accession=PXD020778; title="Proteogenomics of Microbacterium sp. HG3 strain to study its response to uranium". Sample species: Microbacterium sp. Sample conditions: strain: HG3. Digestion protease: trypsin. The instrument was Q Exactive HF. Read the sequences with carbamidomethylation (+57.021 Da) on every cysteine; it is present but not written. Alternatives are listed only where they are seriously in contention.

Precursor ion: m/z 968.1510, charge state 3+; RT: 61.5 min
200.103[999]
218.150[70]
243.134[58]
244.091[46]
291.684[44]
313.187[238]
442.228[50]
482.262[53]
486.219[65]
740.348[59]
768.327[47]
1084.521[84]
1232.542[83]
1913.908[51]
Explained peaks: 200.103 = b2; 218.150 = y2; 243.134 = internal LE; 244.091 = internal GDA; 313.187 = b3; 442.228 = b4; 482.262 = y4; 740.348 = y6; 1084.521 = y9
Possible sequences:
* AQLEGDALKPLISSM(+15.99)TFDTKEETYAK (probable, 90%)
Mods: oxidation on M15
Matched intensity: 85%
Backbone bonds with an ion: 7 of 25
Precursor neutral mass: 2901.431 Da